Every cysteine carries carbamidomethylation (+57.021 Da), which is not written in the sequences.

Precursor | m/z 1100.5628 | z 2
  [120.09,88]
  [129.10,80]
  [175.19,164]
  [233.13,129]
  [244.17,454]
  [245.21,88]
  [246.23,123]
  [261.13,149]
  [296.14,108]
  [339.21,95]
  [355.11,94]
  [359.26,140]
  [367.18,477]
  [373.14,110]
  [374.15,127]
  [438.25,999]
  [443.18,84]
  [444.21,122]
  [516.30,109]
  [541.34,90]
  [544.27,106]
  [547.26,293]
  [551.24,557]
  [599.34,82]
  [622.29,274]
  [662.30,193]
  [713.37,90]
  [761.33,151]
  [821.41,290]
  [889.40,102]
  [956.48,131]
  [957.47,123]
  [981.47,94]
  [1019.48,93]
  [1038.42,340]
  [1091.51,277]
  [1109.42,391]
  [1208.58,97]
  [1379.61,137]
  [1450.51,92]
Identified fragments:
175.19,y1
246.23,y2
359.26,y3
547.26,y5
662.30,y6
761.33,y7
981.47,y9
1038.42,y10
1109.42,y11
1208.58,y12
1379.61,y14
296.14,b3
367.18,b4
438.25,b5
551.24,b6
622.29,b7
821.41,b9
339.21,a4
What it could be: {"[Gln->pyro-Glu]-QIAAALAQAGNVAGGYVDGMLAR": "very strong"}
Calculated monoisotopic mass: 2199.1106 Da; Precursor error: +0.2 ppm; Intensity explained: 64%; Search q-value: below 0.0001; Neutral mass: 2199.111 Da

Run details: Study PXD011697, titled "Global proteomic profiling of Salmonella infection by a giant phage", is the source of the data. The origin of the sample is Salmonella phage SPN3US. Experimental condition: material: cells; medium: M9CA medium with glucose. Proteolytic enzyme: trypsin. MS used: Orbitrap Fusion Lumos. MS2 resolution: low (0.5 m/z tolerance).